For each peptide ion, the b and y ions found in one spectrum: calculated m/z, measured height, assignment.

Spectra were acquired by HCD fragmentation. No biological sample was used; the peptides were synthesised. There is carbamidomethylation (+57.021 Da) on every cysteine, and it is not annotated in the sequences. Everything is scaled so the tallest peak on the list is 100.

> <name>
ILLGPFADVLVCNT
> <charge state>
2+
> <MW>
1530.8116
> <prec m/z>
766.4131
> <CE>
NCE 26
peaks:
MZ 120.066 INT 6 = y1+
MZ 227.175 INT 96 = b2+
MZ 234.108 INT 45 = y2+
MZ 340.259 INT 19 = b3+
MZ 394.139 INT 100 = y3+
MZ 397.281 INT 24 = b4+
MZ 493.208 INT 23 = y4+
MZ 494.334 INT 1 = b5+
MZ 606.292 INT 10 = y5+
MZ 641.402 INT 9 = b6+
MZ 705.360 INT 3 = y6+
MZ 712.439 INT 15 = b7+
MZ 820.387 INT 3 = y7+
MZ 827.466 INT 14 = b8+
MZ 891.424 INT 2 = y8+
MZ 926.535 INT 71 = b9+
MZ 1039.619 INT 64 = b10+
MZ 1135.545 INT 4 = y10+
MZ 1138.687 INT 49 = b11+
MZ 1192.567 INT 7 = y11+
MZ 1298.718 INT 13 = b12+
MZ 1305.651 INT 2 = y12+
//

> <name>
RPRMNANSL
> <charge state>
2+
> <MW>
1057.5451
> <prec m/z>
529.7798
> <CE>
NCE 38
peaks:
MZ 132.102 INT 55 = y1+
MZ 219.134 INT 70 = y2+
MZ 254.161 INT 26 = b2+
MZ 328.176 INT 20 = b5++
MZ 363.695 INT 20 = b6++
MZ 420.716 INT 83 = b7++
MZ 464.233 INT 63 = b8++
MZ 726.383 INT 13 = b6+
MZ 805.398 INT 15 = y7+
MZ 840.426 INT 28 = b7+
MZ 902.451 INT 100 = y8+
//

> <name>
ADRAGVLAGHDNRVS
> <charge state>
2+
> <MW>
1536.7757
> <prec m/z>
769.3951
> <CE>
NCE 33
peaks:
MZ 187.071 INT 2 = b2+
MZ 343.172 INT 11 = b3+
MZ 361.219 INT 2 = y3+
MZ 414.210 INT 3 = b4+
MZ 474.754 INT 3 = b10++
MZ 475.262 INT 100 = y4+
MZ 532.268 INT 4 = b11++
MZ 534.283 INT 3 = y10++
MZ 570.299 INT 4 = b6+
MZ 590.289 INT 6 = y5+
MZ 667.340 INT 54 = b13++
MZ 676.363 INT 99 = y13++
MZ 683.383 INT 4 = b7+
MZ 716.874 INT 24 = b14++
MZ 727.348 INT 3 = y6+
MZ 754.421 INT 6 = b8+
MZ 784.370 INT 11 = y7+
MZ 811.442 INT 6 = b9+
MZ 855.407 INT 13 = y8+
MZ 948.501 INT 8 = b10+
MZ 968.491 INT 13 = y9+
MZ 1063.528 INT 68 = b11+
MZ 1067.559 INT 4 = y10+
MZ 1124.581 INT 9 = y11+
MZ 1177.571 INT 4 = b12+
MZ 1195.618 INT 13 = y12+
//

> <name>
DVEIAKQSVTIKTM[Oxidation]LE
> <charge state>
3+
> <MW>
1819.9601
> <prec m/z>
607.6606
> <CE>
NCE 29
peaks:
MZ 148.060 INT 100 = y1+
MZ 215.103 INT 42 = b2+
MZ 261.145 INT 14 = y2+
MZ 344.145 INT 28 = b3+
MZ 392.714 INT 4 = b7++
MZ 426.231 INT 6 = y7++
MZ 436.230 INT 7 = b8++
MZ 457.229 INT 8 = b4+
MZ 509.228 INT 5 = y4+
MZ 528.266 INT 6 = b5+
MZ 536.288 INT 4 = b10++
MZ 637.323 INT 24 = y5+
MZ 647.358 INT 10 = y11++
MZ 656.361 INT 4 = b6+
MZ 682.876 INT 26 = y12++
MZ 707.401 INT 7 = b13++
MZ 739.418 INT 18 = y13++
MZ 750.407 INT 19 = y6+
MZ 780.919 INT 9 = b14++
MZ 784.420 INT 8 = b7+
MZ 803.940 INT 56 = y14++
MZ 837.461 INT 4 = b15++
MZ 851.454 INT 53 = y7+
MZ 871.452 INT 18 = b8+
MZ 970.520 INT 9 = b9+
MZ 1037.555 INT 5 = y9+
MZ 1165.613 INT 3 = y10+
//

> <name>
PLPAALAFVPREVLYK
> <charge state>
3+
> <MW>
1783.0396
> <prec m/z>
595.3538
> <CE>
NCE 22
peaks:
MZ 147.113 INT 1 = y1+
MZ 211.144 INT 22 = b2+
MZ 308.197 INT 1 = b3+
MZ 450.271 INT 1 = b5+
MZ 452.766 INT 1 = y7++
MZ 502.300 INT 1 = y8++
MZ 575.835 INT 1 = y9++
MZ 611.353 INT 1 = y10++
MZ 667.895 INT 1 = y11++
MZ 703.414 INT 2 = y12++
MZ 738.932 INT 2 = y13++
MZ 787.459 INT 100 = y14++
MZ 844.001 INT 1 = y15++
MZ 904.525 INT 1 = y7+
//

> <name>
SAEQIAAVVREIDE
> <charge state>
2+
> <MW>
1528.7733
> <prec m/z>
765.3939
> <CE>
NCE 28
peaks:
MZ 148.060 INT 6 = y1+
MZ 159.076 INT 17 = b2+
MZ 263.087 INT 26 = y2+
MZ 288.119 INT 22 = b3+
MZ 376.171 INT 3 = y3+
MZ 416.178 INT 56 = b4+
MZ 501.267 INT 14 = y9++
MZ 505.214 INT 2 = y4+
MZ 513.291 INT 5 = b10++
MZ 529.262 INT 32 = b5+
MZ 577.812 INT 11 = b11++
MZ 600.299 INT 14 = b6+
MZ 621.838 INT 1 = y11++
MZ 634.354 INT 1 = b12++
MZ 661.315 INT 28 = y5+
MZ 671.336 INT 13 = b7+
MZ 686.359 INT 1 = y12++
MZ 691.867 INT 2 = b13++
MZ 760.384 INT 37 = y6+
MZ 770.404 INT 8 = b8+
MZ 859.452 INT 30 = y7+
MZ 869.473 INT 3 = b9+
MZ 930.489 INT 52 = y8+
MZ 1001.526 INT 100 = y9+
MZ 1025.574 INT 5 = b10+
MZ 1114.610 INT 27 = y10+
MZ 1154.616 INT 10 = b11+
MZ 1242.669 INT 7 = y11+
MZ 1267.700 INT 11 = b12+
MZ 1371.711 INT 2 = y12+
MZ 1382.727 INT 1 = b13+
//

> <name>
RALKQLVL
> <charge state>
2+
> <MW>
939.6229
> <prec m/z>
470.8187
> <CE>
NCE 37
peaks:
MZ 132.102 INT 9 = y1+
MZ 228.146 INT 8 = b2+
MZ 231.170 INT 21 = y2+
MZ 235.166 INT 4 = b4++
MZ 299.195 INT 44 = b5++
MZ 341.230 INT 64 = b3+
MZ 344.254 INT 1 = y3+
MZ 355.737 INT 51 = b6++
MZ 405.271 INT 5 = b7++
MZ 469.325 INT 100 = b4+
MZ 597.383 INT 63 = b5+
MZ 710.467 INT 22 = b6+
MZ 809.536 INT 2 = b7+
//

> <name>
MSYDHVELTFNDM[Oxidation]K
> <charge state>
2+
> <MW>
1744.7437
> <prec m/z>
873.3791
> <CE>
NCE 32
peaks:
MZ 147.113 INT 30 = y1+
MZ 219.080 INT 22 = b2+
MZ 294.148 INT 100 = y2+
MZ 382.143 INT 3 = b3+
MZ 409.175 INT 24 = y3+
MZ 497.170 INT 13 = b4+
MZ 523.218 INT 26 = y4+
MZ 625.298 INT 21 = y10++
MZ 634.229 INT 98 = b5+
MZ 670.286 INT 24 = y5+
MZ 682.811 INT 6 = y11++
MZ 726.809 INT 6 = b12++
MZ 733.297 INT 83 = b6+
MZ 764.343 INT 12 = y12++
MZ 771.334 INT 30 = y6+
MZ 807.859 INT 14 = y13++
MZ 862.340 INT 71 = b7+
MZ 884.418 INT 20 = y7+
MZ 975.424 INT 46 = b8+
MZ 1013.461 INT 38 = y8+
MZ 1076.472 INT 30 = b9+
MZ 1112.529 INT 25 = y9+
MZ 1223.540 INT 8 = b10+
MZ 1249.588 INT 8 = y10+
MZ 1337.583 INT 9 = b11+
MZ 1364.615 INT 4 = y11+
MZ 1452.610 INT 25 = b12+
//

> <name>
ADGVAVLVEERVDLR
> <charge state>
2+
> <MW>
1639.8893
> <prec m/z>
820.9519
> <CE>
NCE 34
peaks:
MZ 175.119 INT 13 = y1+
MZ 187.071 INT 1 = b2+
MZ 244.093 INT 6 = b3+
MZ 288.203 INT 100 = y2+
MZ 343.161 INT 6 = b4+
MZ 403.230 INT 2 = y3+
MZ 414.198 INT 6 = b5+
MZ 458.746 INT 1 = y7++
MZ 502.298 INT 2 = y4+
MZ 508.280 INT 1 = y8++
MZ 513.267 INT 4 = b6+
MZ 564.822 INT 2 = y9++
MZ 614.356 INT 1 = y10++
MZ 626.351 INT 2 = b7+
MZ 649.875 INT 2 = y11++
MZ 658.399 INT 2 = y5+
MZ 699.409 INT 1 = y12++
MZ 725.419 INT 1 = b8+
MZ 727.920 INT 34 = y13++
MZ 785.433 INT 1 = y14++
MZ 787.442 INT 3 = y6+
MZ 854.462 INT 1 = b9+
MZ 916.485 INT 2 = y7+
MZ 983.504 INT 1 = b10+
MZ 1015.553 INT 2 = y8+
MZ 1128.637 INT 3 = y9+
MZ 1139.605 INT 1 = b11+
MZ 1227.706 INT 1 = y10+
MZ 1238.674 INT 1 = b12+
MZ 1298.743 INT 2 = y11+
MZ 1353.701 INT 44 = b13+
MZ 1466.785 INT 1 = b14+
//

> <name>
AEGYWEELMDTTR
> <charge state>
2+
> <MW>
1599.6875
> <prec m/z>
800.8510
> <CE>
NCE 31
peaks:
MZ 175.119 INT 37 = y1+
MZ 201.087 INT 29 = b2+
MZ 258.108 INT 45 = b3+
MZ 377.214 INT 26 = y3+
MZ 421.172 INT 5 = b4+
MZ 492.241 INT 19 = y4+
MZ 623.282 INT 27 = y5+
MZ 736.366 INT 33 = y6+
MZ 865.408 INT 58 = y7+
MZ 994.451 INT 88 = y8+
MZ 1180.530 INT 100 = y9+
MZ 1400.615 INT 21 = y11+
//

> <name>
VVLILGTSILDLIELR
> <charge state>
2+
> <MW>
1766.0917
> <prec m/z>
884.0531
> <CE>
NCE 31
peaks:
MZ 175.119 INT 12 = y1+
MZ 199.144 INT 42 = b2+
MZ 288.203 INT 14 = y2+
MZ 312.228 INT 83 = b3+
MZ 417.246 INT 9 = y3+
MZ 425.312 INT 37 = b4+
MZ 530.330 INT 5 = y4+
MZ 643.414 INT 21 = y5+
MZ 758.441 INT 8 = y6+
MZ 871.525 INT 20 = y7+
MZ 984.609 INT 24 = y8+
MZ 1071.641 INT 22 = y9+
MZ 1172.688 INT 8 = y10+
MZ 1229.710 INT 100 = y11+
MZ 1342.794 INT 57 = y12+
//

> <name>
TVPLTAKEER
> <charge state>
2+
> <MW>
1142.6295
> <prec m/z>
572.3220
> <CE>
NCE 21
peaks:
MZ 175.119 INT 1 = y1+
MZ 201.123 INT 6 = b2+
MZ 298.176 INT 1 = b3+
MZ 304.162 INT 3 = y2+
MZ 367.196 INT 1 = y6++
MZ 411.260 INT 1 = b4+
MZ 433.204 INT 1 = y3+
MZ 472.264 INT 100 = y8++
MZ 512.308 INT 1 = b5+
MZ 521.798 INT 1 = y9++
MZ 561.299 INT 1 = y4+
MZ 632.336 INT 1 = y5+
MZ 733.384 INT 2 = y6+
MZ 840.483 INT 2 = b8+
MZ 846.468 INT 1 = y7+
MZ 943.521 INT 15 = y8+
//

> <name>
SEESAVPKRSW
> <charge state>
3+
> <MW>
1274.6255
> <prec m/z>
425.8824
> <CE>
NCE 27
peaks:
MZ 205.097 INT 41 = y1+
MZ 217.082 INT 28 = b2+
MZ 292.129 INT 1 = y2+
MZ 337.193 INT 28 = y5++
MZ 346.124 INT 2 = b3+
MZ 386.727 INT 7 = y6++
MZ 422.245 INT 6 = y7++
MZ 448.230 INT 3 = y3+
MZ 465.761 INT 29 = y8++
MZ 492.759 INT 1 = b9++
MZ 504.194 INT 1 = b5+
MZ 530.283 INT 99 = y9++
MZ 576.325 INT 4 = y4+
MZ 594.804 INT 21 = y10++
MZ 673.378 INT 100 = y5+
MZ 772.446 INT 12 = y6+
MZ 843.484 INT 6 = y7+
MZ 930.516 INT 2 = y8+
//